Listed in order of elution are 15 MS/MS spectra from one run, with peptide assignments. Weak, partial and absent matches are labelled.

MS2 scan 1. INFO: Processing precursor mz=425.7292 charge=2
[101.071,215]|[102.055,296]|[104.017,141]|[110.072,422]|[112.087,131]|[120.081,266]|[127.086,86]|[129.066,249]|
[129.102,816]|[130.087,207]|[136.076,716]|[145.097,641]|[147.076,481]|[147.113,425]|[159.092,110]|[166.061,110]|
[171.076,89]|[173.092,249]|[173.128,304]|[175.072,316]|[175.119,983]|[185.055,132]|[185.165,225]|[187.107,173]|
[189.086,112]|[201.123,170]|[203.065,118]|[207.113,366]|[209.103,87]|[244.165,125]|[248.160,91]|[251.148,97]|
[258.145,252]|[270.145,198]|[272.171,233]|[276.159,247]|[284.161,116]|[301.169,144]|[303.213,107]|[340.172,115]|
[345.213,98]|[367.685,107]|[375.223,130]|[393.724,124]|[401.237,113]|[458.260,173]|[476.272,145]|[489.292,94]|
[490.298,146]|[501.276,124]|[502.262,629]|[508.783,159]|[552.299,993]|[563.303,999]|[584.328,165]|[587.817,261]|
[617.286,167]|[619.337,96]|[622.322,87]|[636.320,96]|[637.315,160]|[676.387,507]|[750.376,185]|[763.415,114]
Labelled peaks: 102.055 (Imm-E); 129.102 (y1-H2O); 130.087 (y1-NH3); 147.076 (a2); 147.113 (y1); 175.072 (b2); 258.145 (y2-H2O); 270.145 (b3-H2O); 276.159 (y2); 375.223 (y3); 401.237 (int. ISTV); 458.260 (y4-H2O); 476.272 (y4); 563.303 (y5); 676.387 (y6); 763.415 (y7)
Peptide: SSISTVEK (secure)

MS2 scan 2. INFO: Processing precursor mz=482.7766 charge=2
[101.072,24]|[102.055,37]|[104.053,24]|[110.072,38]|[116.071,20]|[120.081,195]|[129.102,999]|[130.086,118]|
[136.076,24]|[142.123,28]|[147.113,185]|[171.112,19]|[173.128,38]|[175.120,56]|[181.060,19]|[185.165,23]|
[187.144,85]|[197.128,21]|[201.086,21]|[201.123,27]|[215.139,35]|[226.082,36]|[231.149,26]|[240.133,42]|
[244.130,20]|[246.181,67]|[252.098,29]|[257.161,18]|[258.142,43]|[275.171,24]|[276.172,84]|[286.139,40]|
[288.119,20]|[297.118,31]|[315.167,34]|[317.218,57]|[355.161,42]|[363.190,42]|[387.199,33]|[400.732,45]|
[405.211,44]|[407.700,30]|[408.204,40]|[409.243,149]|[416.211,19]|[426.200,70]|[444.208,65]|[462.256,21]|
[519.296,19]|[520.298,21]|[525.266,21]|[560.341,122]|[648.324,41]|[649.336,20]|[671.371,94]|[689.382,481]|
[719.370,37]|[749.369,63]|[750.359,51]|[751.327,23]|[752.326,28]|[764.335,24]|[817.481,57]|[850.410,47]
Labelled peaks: 102.055 (Imm-E); 120.081 (Imm-F); 129.102 (y1-H2O); 130.086 (y1-NH3); 147.113 (y1); 171.112 (int. VA); 240.133 (int. KE-H2O); 244.130 (int. GSV); 246.181 (y2); 258.142 (int. KE); 276.172 (b2); 315.167 (int. KEG); 317.218 (y3); 387.199 (b3-H2O); 400.732 (y8-NH3^2); 405.211 (b3); 409.243 (y8^2); 560.341 (y6); 671.371 (y7-H2O); 689.382 (y7); 719.370 (b7); 817.481 (y8)
Peptide: FKEGSVAVK (secure)

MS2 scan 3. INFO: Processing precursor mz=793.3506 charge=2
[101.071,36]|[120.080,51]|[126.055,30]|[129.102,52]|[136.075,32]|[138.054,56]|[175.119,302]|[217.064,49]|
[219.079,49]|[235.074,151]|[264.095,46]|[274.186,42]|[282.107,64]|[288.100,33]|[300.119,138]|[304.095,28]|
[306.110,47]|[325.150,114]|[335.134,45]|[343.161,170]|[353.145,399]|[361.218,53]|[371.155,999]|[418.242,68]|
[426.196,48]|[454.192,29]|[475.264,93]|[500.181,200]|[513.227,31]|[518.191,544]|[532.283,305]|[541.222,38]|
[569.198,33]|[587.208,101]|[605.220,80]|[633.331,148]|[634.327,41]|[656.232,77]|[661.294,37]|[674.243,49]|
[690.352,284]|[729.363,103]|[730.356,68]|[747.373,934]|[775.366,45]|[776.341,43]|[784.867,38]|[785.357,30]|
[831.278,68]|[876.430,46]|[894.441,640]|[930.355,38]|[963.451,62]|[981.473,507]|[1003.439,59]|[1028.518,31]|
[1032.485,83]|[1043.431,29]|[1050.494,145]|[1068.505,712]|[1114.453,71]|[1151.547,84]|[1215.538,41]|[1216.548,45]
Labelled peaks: 101.071 (Imm-Q); 120.080 (Imm-F); 175.119 (y1); 217.064 (int. M(ox)S-H2O); 219.079 (int. AM(ox)); 235.074 (int. M(ox)S); 274.186 (y2); 282.107 (b3-H2O); 288.100 (int. SAM(ox)-H2O); 300.119 (b3); 306.110 (int. SAM(ox)); 343.161 (a4); 353.145 (b4-H2O); 361.218 (y3); 371.155 (b4); 418.242 (y4); 454.192 (b5-CH4SO); 475.264 (y5); 500.181 (b5-H2O); 518.191 (b5); 532.283 (y6); 541.222 (b6-CH4SO); 587.208 (b6-H2O); 605.220 (b6); 633.331 (y7); 674.243 (b7-H2O); 690.352 (y8); 729.363 (y9-H2O); 747.373 (y9); 876.430 (y10-H2O); 894.441 (y10); 981.473 (y11); 1050.494 (y12-H2O); 1068.505 (y12); 1151.547 (y13-CH4SO); 1215.538 (y13); 1216.548 (y13 13C)
Peptide: (pyro)-QTSAM(ox)SSFGGTGGGSVR (secure)

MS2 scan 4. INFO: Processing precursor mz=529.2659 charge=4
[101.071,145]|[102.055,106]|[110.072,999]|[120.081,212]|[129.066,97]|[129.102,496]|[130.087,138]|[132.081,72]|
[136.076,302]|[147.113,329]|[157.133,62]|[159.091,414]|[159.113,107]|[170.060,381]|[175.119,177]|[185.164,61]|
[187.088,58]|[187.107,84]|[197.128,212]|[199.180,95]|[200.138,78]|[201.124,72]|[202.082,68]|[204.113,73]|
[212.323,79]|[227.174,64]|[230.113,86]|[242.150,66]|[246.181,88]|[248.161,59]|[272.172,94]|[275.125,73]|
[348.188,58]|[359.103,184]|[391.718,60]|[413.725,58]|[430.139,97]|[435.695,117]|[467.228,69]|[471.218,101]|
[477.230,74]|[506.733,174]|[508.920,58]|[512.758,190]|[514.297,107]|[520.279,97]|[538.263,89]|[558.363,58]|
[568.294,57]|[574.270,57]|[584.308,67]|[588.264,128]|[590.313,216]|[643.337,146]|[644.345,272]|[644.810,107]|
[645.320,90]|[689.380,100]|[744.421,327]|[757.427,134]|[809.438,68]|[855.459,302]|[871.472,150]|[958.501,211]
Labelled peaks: 102.055 (Imm-E); 110.072 (Imm-H); 129.102 (y1-H2O); 130.087 (y1-NH3); 136.076 (Imm-Y); 147.113 (y1); 230.113 (y4-H2O^2); 275.125 (b2); 348.188 (y3); 413.725 (y7^2); 435.695 (b7^2); 467.228 (int. ESIH); 471.218 (b8^2); 477.230 (y4); 506.733 (b9^2); 508.920 (b13^3); 588.264 (b10^2); 590.313 (y5); 644.810 (b11^2); 689.380 (y6)
Peptide: HHEESIHAAYIHVIENSK (secure)

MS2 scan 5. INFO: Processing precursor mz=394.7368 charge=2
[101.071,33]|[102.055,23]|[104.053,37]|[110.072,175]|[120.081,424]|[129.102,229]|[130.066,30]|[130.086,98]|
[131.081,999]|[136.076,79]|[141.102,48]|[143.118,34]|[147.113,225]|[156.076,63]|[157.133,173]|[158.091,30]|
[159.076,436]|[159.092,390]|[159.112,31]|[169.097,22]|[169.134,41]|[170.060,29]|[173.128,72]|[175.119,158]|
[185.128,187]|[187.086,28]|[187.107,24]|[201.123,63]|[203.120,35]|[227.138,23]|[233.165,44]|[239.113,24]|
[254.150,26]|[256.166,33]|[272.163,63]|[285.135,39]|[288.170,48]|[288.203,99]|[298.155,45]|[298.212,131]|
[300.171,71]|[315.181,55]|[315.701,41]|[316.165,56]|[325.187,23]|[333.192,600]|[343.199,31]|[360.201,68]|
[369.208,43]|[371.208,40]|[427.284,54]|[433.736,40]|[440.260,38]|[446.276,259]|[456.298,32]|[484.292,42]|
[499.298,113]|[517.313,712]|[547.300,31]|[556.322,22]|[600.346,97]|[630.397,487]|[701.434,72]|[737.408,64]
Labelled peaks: 129.102 (y1-H2O); 130.086 (y1-NH3); 131.081 (a2); 147.113 (y1); 157.133 (int. AI-CO); 159.076 (b2); 159.092 (Imm-W); 185.128 (int. AI); 254.150 (b3-H2O); 256.166 (int. AIA); 272.163 (b3); 298.212 (int. IAL); 300.171 (int. LW); 315.181 (y2-H2O); 315.701 (y5^2); 316.165 (y2-NH3); 325.187 (b4-H2O); 333.192 (y2); 343.199 (b4); 371.208 (int. ALW); 446.276 (y3); 484.292 (int. IALW); 499.298 (y4-H2O); 517.313 (y4); 630.397 (y5); 701.434 (y6)
Peptide: SAIALWK (secure)

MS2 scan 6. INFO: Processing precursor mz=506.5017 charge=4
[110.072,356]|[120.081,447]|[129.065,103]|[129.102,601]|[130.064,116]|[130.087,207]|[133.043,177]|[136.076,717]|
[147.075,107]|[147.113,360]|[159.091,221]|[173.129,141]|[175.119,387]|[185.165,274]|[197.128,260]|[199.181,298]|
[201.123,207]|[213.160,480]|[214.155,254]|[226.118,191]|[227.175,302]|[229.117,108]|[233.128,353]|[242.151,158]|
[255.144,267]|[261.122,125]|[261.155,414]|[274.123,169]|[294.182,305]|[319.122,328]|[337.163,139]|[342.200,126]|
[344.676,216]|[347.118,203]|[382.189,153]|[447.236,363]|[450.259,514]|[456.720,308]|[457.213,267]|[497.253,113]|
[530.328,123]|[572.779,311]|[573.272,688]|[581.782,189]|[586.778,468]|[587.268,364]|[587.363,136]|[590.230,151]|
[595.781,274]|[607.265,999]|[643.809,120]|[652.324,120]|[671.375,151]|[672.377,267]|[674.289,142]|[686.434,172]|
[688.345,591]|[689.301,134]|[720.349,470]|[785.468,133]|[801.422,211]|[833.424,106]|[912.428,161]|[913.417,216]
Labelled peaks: 110.072 (Imm-H); 129.102 (y1-H2O); 130.087 (y1-NH3); 133.043 (Imm-C(cam)); 136.076 (Imm-Y); 147.113 (y1); 159.091 (Imm-W); 185.165 (int. LV-CO); 199.181 (int. LL-CO); 201.123 (int. VE-CO); 213.160 (int. LV); 214.155 (a2); 227.175 (int. LL); 229.117 (int. VE); 233.128 (int. PY-CO); 242.151 (b2); 261.122 (int. PY); 261.155 (y2); 274.123 (int. LC(cam)); 319.122 (int. C(cam)W-CO); 342.200 (int. LVE); 347.118 (int. C(cam)W); 447.236 (y3); 456.720 (b8-H2O^2); 457.213 (b8-NH3^2); 586.778 (b10-H2O^2); 587.268 (b10-NH3^2); 595.781 (b10^2); 607.265 (y4); 643.809 (b11-NH3^2); 652.324 (b11^2); 720.349 (y5); 912.428 (b8-H2O); 913.417 (b8-NH3)
Peptide: QLVEGHHEPYLLC(cam)WNK (probable)

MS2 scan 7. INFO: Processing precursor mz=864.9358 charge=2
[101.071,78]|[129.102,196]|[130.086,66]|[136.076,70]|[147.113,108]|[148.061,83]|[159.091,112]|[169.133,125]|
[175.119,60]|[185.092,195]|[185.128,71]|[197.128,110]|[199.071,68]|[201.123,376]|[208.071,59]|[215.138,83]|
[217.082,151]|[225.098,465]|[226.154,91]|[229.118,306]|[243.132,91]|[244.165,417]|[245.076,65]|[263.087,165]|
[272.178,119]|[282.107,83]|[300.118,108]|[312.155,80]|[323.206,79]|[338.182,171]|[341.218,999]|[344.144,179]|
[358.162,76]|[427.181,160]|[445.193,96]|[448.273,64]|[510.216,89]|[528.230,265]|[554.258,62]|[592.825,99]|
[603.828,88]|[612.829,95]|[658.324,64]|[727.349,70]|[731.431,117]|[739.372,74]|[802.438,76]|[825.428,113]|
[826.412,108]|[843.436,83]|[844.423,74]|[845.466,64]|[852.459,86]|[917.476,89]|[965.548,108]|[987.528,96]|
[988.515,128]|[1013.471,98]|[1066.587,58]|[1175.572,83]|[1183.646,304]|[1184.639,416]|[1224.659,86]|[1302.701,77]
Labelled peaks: 148.061 (y1); 225.098 (b2); 245.076 (y2-H2O); 263.087 (y2); 338.182 (b3); 554.258 (b5); 603.828 (b12-H2O^2); 612.829 (b12^2); 739.372 (b7); 852.459 (b8); 965.548 (b9); 1066.587 (b10); 1224.659 (b12)
Peptide: SHLTDKGILTSALEDE (secure)

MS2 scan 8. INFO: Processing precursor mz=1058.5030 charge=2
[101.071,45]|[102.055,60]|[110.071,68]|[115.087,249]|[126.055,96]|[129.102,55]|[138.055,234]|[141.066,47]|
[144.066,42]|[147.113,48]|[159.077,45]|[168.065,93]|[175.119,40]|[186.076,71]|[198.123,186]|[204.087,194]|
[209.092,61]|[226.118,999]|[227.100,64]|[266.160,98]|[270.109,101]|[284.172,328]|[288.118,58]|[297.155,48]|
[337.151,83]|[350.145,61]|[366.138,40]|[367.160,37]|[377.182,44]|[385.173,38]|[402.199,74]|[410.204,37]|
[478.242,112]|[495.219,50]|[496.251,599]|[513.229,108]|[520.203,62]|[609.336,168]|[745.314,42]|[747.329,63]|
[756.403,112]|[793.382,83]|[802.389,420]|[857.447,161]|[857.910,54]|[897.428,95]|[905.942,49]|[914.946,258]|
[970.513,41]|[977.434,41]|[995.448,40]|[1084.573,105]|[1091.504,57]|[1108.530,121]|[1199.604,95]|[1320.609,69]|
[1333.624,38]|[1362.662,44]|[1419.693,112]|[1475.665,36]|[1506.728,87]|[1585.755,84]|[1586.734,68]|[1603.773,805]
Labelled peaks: 101.071 (Imm-Q); 102.055 (Imm-E); 110.071 (Imm-H); 129.102 (y1-H2O); 141.066 (b2-H2O); 147.113 (y1); 159.077 (b2); 198.123 (int. PQ-CO); 209.092 (int. EP-H2O); 226.118 (int. PQ); 227.100 (int. EP); 266.160 (y2-H2O); 270.109 (b3-H2O); 284.172 (y2); 288.118 (b3); 350.145 (int. PDH); 367.160 (b4-H2O); 385.173 (b4); 410.204 (int. PQPS); 478.242 (y4-H2O); 495.219 (b5-H2O); 496.251 (y4); 513.229 (b5); 520.203 (int. PSGYD); 609.336 (y5); 756.403 (y6); 793.382 (y14-H2O^2); 802.389 (y14^2); 857.447 (y7); 857.910 (y15-NH3^2); 905.942 (y16-H2O^2); 914.946 (y16^2); 1084.573 (y9); 1199.604 (y10); 1362.662 (y11); 1419.693 (y12); 1506.728 (y13); 1585.755 (y14-H2O); 1586.734 (y14-NH3); 1603.773 (y14)
Peptide: ASEPQPSGYDNLTFLPDHK (secure)

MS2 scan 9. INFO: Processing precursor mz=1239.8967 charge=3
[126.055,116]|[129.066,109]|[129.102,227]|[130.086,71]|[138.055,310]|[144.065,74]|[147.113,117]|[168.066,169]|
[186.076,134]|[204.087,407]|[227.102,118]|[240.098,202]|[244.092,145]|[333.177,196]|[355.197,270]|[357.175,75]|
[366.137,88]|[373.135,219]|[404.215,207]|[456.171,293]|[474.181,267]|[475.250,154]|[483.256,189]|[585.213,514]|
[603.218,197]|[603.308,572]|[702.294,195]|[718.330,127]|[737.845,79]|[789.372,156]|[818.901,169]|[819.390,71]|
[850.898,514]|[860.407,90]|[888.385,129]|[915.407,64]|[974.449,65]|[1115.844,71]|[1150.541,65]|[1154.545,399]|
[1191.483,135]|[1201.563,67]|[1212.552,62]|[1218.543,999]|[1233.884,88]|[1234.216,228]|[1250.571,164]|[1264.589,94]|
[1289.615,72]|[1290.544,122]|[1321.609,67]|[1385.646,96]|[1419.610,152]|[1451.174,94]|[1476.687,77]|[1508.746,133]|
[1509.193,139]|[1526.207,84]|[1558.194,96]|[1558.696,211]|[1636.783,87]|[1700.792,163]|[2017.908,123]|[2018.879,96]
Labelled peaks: 129.066 (int. GA); 129.102 (y1-H2O); 130.086 (y1-NH3); 147.113 (y1); 227.102 (int. EP); 240.098 (b2-H2O); 244.092 (int. QD); 333.177 (y3); 355.197 (int. PEK); 357.175 (int. ELN); 373.135 (b3); 404.215 (y4); 456.171 (b4-H2O); 474.181 (b4); 475.250 (y5); 483.256 (int. PEKQ); 585.213 (b5-H2O); 603.218 (b5); 603.308 (y7); 702.294 (b6); 718.330 (y8); 737.845 (y15^2); 789.372 (y9); 818.901 (y17-CH4SO^2); 850.898 (y17^2); 860.407 (y10); 888.385 (b15^2); 915.407 (y18^2); 974.449 (y11); 1154.545 (y13-CH4SO); 1191.483 (b10); 1218.543 (y13); 1233.884 (precursor-H2O^3); 1234.216 (precursor-NH3^3); 1250.571 (b21^2); 1289.615 (y25-CH4SO^2); 1290.544 (b11); 1321.609 (y25^2); 1385.646 (y26^2); 1419.610 (b12); 1451.174 (y27^2); 1558.194 (b27^2); 1558.696 (b27^2 13C); 1636.783 (y17-CH4SO); 1700.792 (y17); 2017.908 (b17)
Peptide: (ac)-SQDTEVDMKDVELNELEPEKQPM(ox)NAADGAAAGEK (secure)

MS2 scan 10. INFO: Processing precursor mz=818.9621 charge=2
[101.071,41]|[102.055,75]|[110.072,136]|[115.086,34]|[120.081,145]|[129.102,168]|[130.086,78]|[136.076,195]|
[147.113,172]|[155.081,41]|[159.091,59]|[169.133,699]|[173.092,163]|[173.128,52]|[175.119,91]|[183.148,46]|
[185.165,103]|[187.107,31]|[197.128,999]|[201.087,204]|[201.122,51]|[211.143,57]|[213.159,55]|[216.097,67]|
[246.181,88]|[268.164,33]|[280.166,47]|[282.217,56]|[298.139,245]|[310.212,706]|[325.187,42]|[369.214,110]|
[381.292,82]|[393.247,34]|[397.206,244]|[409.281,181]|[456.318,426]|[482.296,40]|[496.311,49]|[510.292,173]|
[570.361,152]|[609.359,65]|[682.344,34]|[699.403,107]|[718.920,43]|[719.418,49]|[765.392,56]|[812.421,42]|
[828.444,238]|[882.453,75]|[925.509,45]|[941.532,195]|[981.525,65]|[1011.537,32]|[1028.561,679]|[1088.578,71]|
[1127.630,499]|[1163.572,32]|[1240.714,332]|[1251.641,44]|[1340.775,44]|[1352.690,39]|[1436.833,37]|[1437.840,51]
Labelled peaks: 102.055 (Imm-E); 129.102 (y1-H2O); 130.086 (y1-NH3); 147.113 (y1); 169.133 (int. PV-CO); 173.092 (a2); 173.128 (int. SL-CO); 183.148 (int. PL-CO); 185.165 (int. VI-CO); 187.107 (int. VS); 197.128 (int. PV); 201.087 (b2); 201.122 (int. SL); 211.143 (int. PL); 213.159 (int. VI); 246.181 (y2); 298.139 (b3); 310.212 (int. PVI); 325.187 (int. NPL); 369.214 (a4); 397.206 (b4); 409.281 (int. PVIV); 456.318 (y4); 482.296 (a5); 496.311 (int. PVIVS); 510.292 (b5); 570.361 (y5); 609.359 (b6); 699.403 (y6); 718.920 (y13^2); 719.418 (y13^2 13C); 828.444 (y7); 941.532 (y8); 1011.537 (y9-NH3); 1028.561 (y9); 1127.630 (y10); 1240.714 (y11); 1436.833 (y13); 1437.840 (y13 13C)
Peptide: AEPVIVSLEENPLVK (secure)

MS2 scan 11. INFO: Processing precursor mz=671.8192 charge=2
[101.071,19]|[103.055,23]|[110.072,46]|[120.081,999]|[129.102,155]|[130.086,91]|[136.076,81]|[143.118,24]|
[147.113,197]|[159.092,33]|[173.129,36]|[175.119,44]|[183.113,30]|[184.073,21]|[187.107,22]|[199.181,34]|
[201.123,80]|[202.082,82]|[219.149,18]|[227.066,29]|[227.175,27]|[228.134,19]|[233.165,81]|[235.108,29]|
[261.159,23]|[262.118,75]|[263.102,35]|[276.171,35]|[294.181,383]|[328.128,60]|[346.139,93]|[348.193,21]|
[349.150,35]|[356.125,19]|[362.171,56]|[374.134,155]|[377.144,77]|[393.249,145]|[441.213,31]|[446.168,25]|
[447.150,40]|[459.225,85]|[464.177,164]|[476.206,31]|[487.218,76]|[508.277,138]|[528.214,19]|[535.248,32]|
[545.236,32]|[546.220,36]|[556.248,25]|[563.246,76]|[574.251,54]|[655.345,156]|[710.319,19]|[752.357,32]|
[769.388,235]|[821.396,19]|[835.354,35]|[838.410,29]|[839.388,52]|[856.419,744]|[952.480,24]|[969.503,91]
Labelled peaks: 101.071 (Imm-Q); 120.081 (Imm-F); 129.102 (y1-H2O); 130.086 (y1-NH3); 147.113 (y1); 173.129 (int. LS-CO); 183.113 (int. LS-H2O); 184.073 (int. SN-H2O); 201.123 (int. LS); 202.082 (int. SN); 227.066 (b2); 233.165 (int. FL-CO); 235.108 (int. DF-CO); 261.159 (int. FL); 262.118 (int. NF); 263.102 (int. DF); 276.171 (y2-H2O); 294.181 (y2); 346.139 (a3); 348.193 (int. FLS); 349.150 (int. SNF); 356.125 (b3-H2O); 362.171 (int. FDV); 374.134 (b3); 377.144 (int. NFD); 393.249 (y3); 459.225 (a4); 464.177 (int. SNFD); 487.218 (b4); 508.277 (y4); 574.251 (b5); 655.345 (y5); 752.357 (y6-NH3); 769.388 (y6); 835.354 (b7); 838.410 (y7-H2O); 839.388 (y7-NH3); 856.419 (y7); 952.480 (y8-NH3); 969.503 (y8)
Peptide: (pyro)-QDFLSNFDVFK (secure)

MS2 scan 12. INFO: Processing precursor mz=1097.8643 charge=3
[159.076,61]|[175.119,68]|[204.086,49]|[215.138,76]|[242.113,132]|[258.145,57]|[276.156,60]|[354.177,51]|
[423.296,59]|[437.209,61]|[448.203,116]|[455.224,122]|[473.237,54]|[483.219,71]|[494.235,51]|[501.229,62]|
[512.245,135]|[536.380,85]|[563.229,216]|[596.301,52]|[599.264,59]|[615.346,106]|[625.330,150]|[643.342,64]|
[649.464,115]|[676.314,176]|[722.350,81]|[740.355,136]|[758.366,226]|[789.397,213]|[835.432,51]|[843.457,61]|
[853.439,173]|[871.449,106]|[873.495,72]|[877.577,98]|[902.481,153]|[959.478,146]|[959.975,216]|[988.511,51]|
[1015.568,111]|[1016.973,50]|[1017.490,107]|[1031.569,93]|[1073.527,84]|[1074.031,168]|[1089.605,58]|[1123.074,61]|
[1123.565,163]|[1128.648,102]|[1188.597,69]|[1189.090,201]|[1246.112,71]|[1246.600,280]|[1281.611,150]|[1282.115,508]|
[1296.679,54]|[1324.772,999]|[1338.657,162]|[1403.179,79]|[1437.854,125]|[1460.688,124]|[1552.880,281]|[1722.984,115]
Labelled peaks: 159.076 (b2); 175.119 (y1); 242.113 (b3-H2O); 599.264 (b6-H2O); 873.495 (y7); 959.478 (y17^2); 959.975 (y17^2 13C); 988.511 (y8); 1016.973 (y18^2); 1073.527 (y19^2); 1074.031 (y19^2 13C); 1123.074 (y20^2); 1188.597 (y21^2); 1246.112 (y22^2); 1281.611 (y23^2)
Peptide: ASTLDEIADMVLDNMIASGQLDDSIRENVR (probable)
Probable second peptide in the scan: TGVGGTGIDIPVLLLLIDGDEK (2+, m/z 1098.11): 258.145 (b3); 276.156 (y2); 448.203 (y4); 473.237 (b6); 563.229 (y5); 643.342 (b8); 676.314 (y6); 758.366 (b9); 789.397 (y7); 871.449 (b10); 902.481 (y8); 1015.568 (y9); 1128.648 (y10); 1324.772 (y12); 1437.854 (y13); 1552.880 (y14); 1722.984 (y16)

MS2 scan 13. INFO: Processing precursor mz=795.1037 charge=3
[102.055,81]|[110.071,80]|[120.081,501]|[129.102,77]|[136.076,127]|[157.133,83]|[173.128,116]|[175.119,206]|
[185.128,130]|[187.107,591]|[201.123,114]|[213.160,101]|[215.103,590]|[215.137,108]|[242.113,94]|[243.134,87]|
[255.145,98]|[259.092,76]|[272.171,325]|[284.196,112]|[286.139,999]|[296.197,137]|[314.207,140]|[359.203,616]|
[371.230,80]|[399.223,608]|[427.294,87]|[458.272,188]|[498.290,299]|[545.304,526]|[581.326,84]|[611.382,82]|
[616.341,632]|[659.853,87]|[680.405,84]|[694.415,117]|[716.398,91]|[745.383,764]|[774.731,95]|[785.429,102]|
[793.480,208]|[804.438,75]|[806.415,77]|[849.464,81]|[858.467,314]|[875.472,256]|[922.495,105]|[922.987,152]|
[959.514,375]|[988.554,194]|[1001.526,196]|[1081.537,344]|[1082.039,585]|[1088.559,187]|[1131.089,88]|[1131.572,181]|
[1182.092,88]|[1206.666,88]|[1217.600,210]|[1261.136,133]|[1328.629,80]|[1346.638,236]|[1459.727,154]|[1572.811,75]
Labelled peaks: 102.055 (Imm-E); 157.133 (int. AL-CO); 173.128 (int. TV-CO); 175.119 (y1); 185.128 (int. AL); 187.107 (a2); 201.123 (int. TV); 213.160 (int. LV); 215.103 (b2); 215.137 (int. LT); 243.134 (int. LE); 255.145 (y2-NH3); 259.092 (int. EE); 272.171 (y2); 284.196 (int. VAL); 286.139 (b3); 296.197 (int. VLT-H2O); 314.207 (int. VLT); 359.203 (y3); 371.230 (a4); 399.223 (b4); 427.294 (int. LVLT); 458.272 (y4); 498.290 (b5); 545.304 (y5); 611.382 (b6); 616.341 (y6); 694.415 (b7-H2O); 745.383 (y7); 793.480 (b8-H2O); 858.467 (y8); 959.514 (y9); 1088.559 (y10); 1217.600 (y11); 1328.629 (y12-H2O); 1346.638 (y12); 1459.727 (y13); 1572.811 (y14)
Peptide: DVALVLTVLLEEETLEASVSPR (secure)
Probable second peptide in the scan: YRGAVGSLALFALMGTTVC(cam)SAFQHLGWIRPGLGYGSR (5+, m/z 794.81): 804.438 (b8); 806.415 (y8); 875.472 (b9); 988.554 (b10); 1206.666 (b12)

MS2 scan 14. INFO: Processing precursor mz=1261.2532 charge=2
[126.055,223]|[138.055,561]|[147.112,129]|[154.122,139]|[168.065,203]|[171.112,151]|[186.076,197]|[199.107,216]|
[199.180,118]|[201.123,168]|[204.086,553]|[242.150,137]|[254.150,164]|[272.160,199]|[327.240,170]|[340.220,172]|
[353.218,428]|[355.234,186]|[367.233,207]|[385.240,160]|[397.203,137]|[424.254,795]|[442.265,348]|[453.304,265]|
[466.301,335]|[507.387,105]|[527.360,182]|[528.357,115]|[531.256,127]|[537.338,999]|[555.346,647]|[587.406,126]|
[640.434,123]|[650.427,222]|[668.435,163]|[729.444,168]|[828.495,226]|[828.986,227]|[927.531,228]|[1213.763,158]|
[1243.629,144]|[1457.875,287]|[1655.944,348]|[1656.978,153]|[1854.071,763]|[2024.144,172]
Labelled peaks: 147.112 (y1); 171.112 (int. LG); 199.107 (int. PT); 201.123 (int. LS); 242.150 (int. QL); 254.150 (b3-H2O); 272.160 (b3); 355.234 (int. QLL); 367.233 (b4-H2O); 385.240 (b4); 531.256 (int. PFTNA); 537.338 (b6-H2O); 555.346 (b6); 587.406 (y5); 640.434 (a7); 650.427 (b7-H2O); 668.435 (b7); 729.444 (y13^2); 828.495 (y15^2); 927.531 (y17^2); 1213.763 (y11); 1457.875 (y13); 1655.944 (y15); 1854.071 (y17); 2024.144 (y19)
Peptide: ALSLLGLPTPTPFTNAVQLLLTLK (probable)

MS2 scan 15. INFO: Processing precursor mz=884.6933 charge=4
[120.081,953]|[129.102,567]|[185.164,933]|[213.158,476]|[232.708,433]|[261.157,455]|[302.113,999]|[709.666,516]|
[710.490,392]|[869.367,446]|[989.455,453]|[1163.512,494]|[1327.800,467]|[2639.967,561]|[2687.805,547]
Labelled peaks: 120.081 (Imm-F); 129.102 (y1-H2O); 185.164 (a2); 213.158 (b2); 261.157 (y2); 989.455 (y8)
Peptide: VLGLSATVTAVTVGENDQQMNPHLAFTFDAFNK (uncertain)

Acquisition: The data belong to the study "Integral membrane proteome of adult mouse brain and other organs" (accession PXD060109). Sample origin: Mus musculus. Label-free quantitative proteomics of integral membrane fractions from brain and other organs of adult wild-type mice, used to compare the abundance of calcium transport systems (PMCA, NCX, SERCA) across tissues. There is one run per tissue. Digest: trypsin.